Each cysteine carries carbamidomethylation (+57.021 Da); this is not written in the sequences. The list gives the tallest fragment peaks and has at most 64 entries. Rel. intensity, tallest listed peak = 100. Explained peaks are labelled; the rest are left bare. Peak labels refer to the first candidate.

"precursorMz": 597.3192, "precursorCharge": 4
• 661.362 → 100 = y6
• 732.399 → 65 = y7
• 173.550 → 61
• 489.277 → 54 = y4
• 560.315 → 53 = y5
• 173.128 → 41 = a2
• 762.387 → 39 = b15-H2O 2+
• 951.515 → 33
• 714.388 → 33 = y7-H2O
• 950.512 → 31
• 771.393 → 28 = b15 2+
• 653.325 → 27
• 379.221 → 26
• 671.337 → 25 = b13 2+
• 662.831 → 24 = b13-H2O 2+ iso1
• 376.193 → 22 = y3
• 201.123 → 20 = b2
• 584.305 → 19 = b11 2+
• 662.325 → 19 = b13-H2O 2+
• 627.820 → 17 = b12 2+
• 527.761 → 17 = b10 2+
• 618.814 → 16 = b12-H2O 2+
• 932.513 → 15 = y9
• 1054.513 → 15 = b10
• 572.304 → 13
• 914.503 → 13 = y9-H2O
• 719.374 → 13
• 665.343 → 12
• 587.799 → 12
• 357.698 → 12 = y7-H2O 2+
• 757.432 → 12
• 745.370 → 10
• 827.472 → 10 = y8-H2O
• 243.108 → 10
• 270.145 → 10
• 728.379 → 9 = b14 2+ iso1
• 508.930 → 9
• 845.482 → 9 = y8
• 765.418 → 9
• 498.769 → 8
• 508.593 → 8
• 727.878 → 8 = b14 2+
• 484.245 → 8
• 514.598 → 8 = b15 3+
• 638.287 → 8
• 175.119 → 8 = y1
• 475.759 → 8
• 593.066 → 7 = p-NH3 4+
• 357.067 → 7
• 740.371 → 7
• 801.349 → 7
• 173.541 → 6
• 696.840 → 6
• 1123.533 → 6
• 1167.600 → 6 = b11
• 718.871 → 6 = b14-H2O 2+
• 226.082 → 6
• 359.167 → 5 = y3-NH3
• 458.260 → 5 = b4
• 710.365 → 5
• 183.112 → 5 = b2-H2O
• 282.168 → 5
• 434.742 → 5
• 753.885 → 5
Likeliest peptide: TVKESHGSVELSSLSLATAINSR, high, 99%
Theoretical neutral mass: 2385.2500 Da
Intensity explained: 65%
Cleavages seen: 14 of 22
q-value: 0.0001
Source protein: E3 ubiquitin-protein ligase RNF213 (Rnf213, E9Q555)
Taxon: Mus musculus
Neutral mass: 2385.248 Da

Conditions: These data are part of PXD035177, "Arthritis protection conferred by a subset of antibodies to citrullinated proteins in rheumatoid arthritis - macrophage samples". This one is from Mus musculus. LPS-stimulated macrophage membrane/cytosolic protein extract immunoprecipitated with biotinylated antibodies on streptavidin beads; DTT/iodoacetamide, trypsin digestion, C18 desalting; nanoLC C18 50 cm, 80 min gradient, Orbitrap Fusion Lumos. The sample: material: macrophage protein extract; treatment: LPS stimulation overnight; dose: 500 ng/ml LPS; extract: immunoprecipitation with biotinylated monoclonal antibody. The enzyme used for digestion was trypsin. MS/MS on Orbitrap Fusion Lumos, fragmentation by HCD.